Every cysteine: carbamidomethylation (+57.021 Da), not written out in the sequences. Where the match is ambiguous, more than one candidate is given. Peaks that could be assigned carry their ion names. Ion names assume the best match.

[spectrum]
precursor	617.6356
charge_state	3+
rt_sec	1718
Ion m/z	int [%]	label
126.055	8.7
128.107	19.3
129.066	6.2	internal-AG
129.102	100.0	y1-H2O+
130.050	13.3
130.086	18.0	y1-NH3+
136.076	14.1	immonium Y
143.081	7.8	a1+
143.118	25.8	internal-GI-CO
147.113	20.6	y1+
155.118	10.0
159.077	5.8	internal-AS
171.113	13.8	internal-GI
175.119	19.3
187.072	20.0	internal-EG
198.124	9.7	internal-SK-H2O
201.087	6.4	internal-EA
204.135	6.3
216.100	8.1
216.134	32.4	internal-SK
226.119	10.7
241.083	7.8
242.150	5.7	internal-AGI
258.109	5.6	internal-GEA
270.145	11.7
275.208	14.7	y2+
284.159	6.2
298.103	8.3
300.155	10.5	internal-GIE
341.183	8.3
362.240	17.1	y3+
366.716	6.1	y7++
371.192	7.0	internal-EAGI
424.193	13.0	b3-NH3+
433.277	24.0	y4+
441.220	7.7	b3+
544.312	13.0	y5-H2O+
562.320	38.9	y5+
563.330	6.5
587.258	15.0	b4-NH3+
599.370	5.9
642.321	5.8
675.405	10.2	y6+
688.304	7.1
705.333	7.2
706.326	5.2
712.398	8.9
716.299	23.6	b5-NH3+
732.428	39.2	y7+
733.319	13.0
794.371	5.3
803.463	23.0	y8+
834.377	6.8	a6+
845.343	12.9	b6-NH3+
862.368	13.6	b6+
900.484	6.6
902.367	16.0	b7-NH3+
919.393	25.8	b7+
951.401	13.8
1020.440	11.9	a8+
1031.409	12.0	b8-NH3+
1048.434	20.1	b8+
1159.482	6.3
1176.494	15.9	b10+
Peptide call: (+42.01)-QNRYEEGEAGIEASKK - highly likely, 85%; alternatively other - less likely, 15%
Modifications: acetylation on the N-terminus | Elemental formula: C77H123N23O30 | Monoisotopic mass: 1849.8806 Da | Share of listed intensity explained: 75% | Cleavages seen: 11 of 15 | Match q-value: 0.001 | Protein match: Glutamate mutase epsilon subunit (glmE, Q73KI2) | Residues: 101-116

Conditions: The specimen is from Treponema denticola ATCC 35405. Sample details: strain: ATCC 35405. The digest was prepared with trypsin. Measured on Q Exactive (HCD).